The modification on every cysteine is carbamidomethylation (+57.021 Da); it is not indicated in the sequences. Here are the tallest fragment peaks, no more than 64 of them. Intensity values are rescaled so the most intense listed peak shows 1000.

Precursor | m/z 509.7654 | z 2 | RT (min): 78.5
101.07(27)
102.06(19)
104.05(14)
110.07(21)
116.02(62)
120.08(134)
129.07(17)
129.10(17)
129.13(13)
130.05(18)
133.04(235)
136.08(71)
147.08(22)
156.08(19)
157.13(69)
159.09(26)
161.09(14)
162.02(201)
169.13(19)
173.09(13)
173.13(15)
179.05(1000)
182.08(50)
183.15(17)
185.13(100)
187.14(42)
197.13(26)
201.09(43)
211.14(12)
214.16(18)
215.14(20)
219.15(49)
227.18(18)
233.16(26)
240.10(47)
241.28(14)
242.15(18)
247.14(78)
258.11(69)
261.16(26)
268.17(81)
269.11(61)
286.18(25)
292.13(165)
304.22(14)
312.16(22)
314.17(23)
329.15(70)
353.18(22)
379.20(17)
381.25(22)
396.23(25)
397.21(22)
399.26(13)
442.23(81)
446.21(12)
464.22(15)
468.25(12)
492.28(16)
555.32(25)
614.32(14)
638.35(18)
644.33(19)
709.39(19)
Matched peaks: 179.05 (y1) | 292.13 (y2) | 464.22 (y4) | 185.13 (b2) | 314.17 (b3) | 442.23 (b4) | 555.32 (b5) | 446.21 (y4-H2O) | 709.39 (b7-H2O) | 157.13 (a2) | 286.18 (a3) | 173.09 (internal AT) | 187.14 (internal TL-CO) | 197.13 (internal TL-H2O) | 201.09 (internal AE) | 214.16 (internal QI-CO) | 215.14 (internal TL) | 240.10 (internal EQ-H2O) | 242.15 (internal QI) | 258.11 (internal EQ) | 329.15 (internal AEQ) | 399.26 (internal IATL) | 101.07 (immonium Q) | 102.06 (immonium E) | 133.04 (immonium C(cam))
Sequence: LAEQIATLC, probability 99%
Chemical formula: C43H75N11O15S
Monoisotopic mass: 1017.5165 Da
Bond coverage: 6 of 8
Source protein: Syntaxin-binding protein 1 (STXBP1, P61764)
Species: Homo sapiens

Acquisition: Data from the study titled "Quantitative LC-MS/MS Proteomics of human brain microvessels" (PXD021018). Taxonomy: Homo sapiens. Sample details: material: brain microvessels; extract: tryptic peptides (FASP). Protein cleavage by trypsin. Run on Q Exactive HF, fragmented with HCD.